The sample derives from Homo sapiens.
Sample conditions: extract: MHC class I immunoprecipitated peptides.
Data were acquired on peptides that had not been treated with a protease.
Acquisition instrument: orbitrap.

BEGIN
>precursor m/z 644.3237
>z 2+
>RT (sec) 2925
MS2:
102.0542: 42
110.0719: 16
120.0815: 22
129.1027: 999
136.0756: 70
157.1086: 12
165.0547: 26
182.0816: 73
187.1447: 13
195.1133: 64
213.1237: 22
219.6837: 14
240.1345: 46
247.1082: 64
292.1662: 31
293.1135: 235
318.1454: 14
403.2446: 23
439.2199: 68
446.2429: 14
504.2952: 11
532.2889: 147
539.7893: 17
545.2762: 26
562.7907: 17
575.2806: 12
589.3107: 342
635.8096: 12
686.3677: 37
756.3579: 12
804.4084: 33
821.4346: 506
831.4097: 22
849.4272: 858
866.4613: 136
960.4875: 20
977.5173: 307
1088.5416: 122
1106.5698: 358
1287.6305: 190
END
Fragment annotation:
  182.0816 y1 +Y
  439.2199 y3 +KE
  756.3579 y6 +GPY
  403.2446 b3 +RVF
  532.2889 b4 +E
  589.3107 b5 +G
  686.3677 b6 +P
  849.4272 b7 +Y
  977.5173 b8 +K
  1106.5698 b9 +E
  293.1135 y2-H2O
  831.4097 b7-H2O
  960.4875 b8-NH3
  545.2762 b9-NH3^2+
  504.2952 a4
  821.4346 a7
  635.8096 parent-NH3^2+
  292.1662 internal-YK
  318.1454 internal-GPY
  446.2429 internal-GPYK
  102.0542 immonium E
  120.0815 immonium F
  136.0756 immonium Y
Suggested sequence: RVFEGPYKEY (prob. 99%)
Monoisotopic mass: 1286.6295 Da; Intensity explained: 64%; Bond coverage: 7 of 9; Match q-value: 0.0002